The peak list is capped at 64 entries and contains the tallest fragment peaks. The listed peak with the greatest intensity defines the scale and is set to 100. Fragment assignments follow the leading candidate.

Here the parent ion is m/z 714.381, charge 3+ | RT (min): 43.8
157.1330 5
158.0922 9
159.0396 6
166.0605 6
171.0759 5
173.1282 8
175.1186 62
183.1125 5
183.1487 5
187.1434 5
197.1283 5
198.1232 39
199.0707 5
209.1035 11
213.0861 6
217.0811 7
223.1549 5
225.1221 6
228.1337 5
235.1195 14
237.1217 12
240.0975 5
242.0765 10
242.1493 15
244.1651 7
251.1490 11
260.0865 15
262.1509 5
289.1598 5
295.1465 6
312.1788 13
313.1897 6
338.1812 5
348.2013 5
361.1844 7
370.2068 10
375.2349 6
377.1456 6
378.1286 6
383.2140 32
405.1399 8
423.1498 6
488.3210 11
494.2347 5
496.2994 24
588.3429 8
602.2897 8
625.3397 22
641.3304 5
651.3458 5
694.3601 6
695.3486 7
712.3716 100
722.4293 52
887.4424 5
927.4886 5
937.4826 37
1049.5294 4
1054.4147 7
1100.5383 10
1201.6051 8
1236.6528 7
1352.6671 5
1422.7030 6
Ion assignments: 158.0922 y1-NH3, 175.1186 y1, 225.1221 b2-NH3, 242.0765 int(DSG-H2O), 242.1493 b2, 260.0865 int(DSG), 262.1509 y2, 313.1897 y5^2, 348.2013 int(LPH), 370.2068 b3, 375.2349 y3, 488.3210 y4, 722.4293 y6, 1049.5294 b10, 1236.6528 y11, 1422.7030 y13
Hits:
1. LQQVLHADSGPC(cam)LPHLLSR [99%]
Modifications: carbamidomethylation on C12
Calculated mass: 2140.1211 Da
Intensity explained: 30%
Source protein: Alpha-2-antiplasmin isoform X1 (SERPINF2, A0A6J0AV35)

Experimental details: The material is from Vicugna pacos. The study asks how follicular fluid and oviductal fluid from the peri-ovulatory female tract shape alpaca sperm capacitation. Pooled sperm were incubated in Fert-TALP alone or with 20% follicular or oviductal fluid, and sperm function and proteomes were compared. The fluids themselves were also profiled. The runs here are duplicate injections of pooled follicular fluid. Conditions of this sample: material: follicular fluid; time: preovulatory (7-9 mm follicles). The digesting enzyme was trypsin. Recorded with HCD fragmentation (instrument: Q Exactive).